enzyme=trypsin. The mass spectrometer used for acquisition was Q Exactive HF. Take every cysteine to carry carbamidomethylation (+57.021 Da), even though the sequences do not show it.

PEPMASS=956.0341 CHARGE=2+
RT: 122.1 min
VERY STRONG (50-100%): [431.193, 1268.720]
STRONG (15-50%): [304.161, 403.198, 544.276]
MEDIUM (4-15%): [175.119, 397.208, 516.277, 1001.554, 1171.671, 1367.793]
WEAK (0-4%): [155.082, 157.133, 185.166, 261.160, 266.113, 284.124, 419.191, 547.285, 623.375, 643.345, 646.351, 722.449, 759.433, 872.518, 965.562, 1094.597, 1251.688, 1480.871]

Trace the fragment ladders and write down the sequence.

With m/z 956.0341 and charge 2+, the precursor has a neutral mass of 1910.054 Da.

Reading the y ions from the C-terminus, with water plus a proton (19.018) as the start:
y1 175.119: +156.101 = R
y2 304.161: +129.042 = E
y3 419.191: +115.030 = D
y4 547.285: +128.094 = K
y5 646.351: +99.066 = V
y6 759.433: +113.082 = L/I
y7 872.518: +113.085 = L/I
y8 1001.554: +129.036 = E
y10 1171.671: +170.117 = a gap that fits A + V, or G + L/I (order open)
y11 1268.720: +97.049 = P
y12 1367.793: +99.073 = V
y13 1480.871: +113.078 = L/I
From the final y ion to the whole peptide (MH+): 430.19 = unidentified residues

The b-ion series, read from the N-terminus, with a start of 1.007 (one proton):
b ion 284.124: +283.117 = a gap that fits P + W (order open)
b ion 431.193: +147.069 = F
b ion 544.276: +113.083 = L/I
b ion 643.345: +99.069 = V

Partial sequence: [283.117 Da]FLVP[170.117 Da]ELLVKDER. Read L as L or I.

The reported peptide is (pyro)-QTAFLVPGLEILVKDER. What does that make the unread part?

283.117: (pyro)-QTA, 283.117 by calculation
170.117: GL, 170.106 by calculation
Peptide mass: 1910.051 Da (calculated).

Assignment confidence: 99%
Explained peaks: 1268.720: y11 | 431.193: b4 | 544.276: b5 | 403.198: a4 | 304.161: y2 | 1367.793: y12 | 1171.671: y10 | 1001.554: y8 | 397.208: internal PGLE | 175.119: y1 | 872.518: y7 | 623.375: internal PGLEIL | 759.433: y6 | 547.285: y4 | 643.345: b6 | 284.124: b3 | 1480.871: y13 | 266.113: b3-H2O | 419.191: y3 | 1251.688: y11-NH3 | 646.351: y5 | 261.160: internal FL | 155.082: internal PG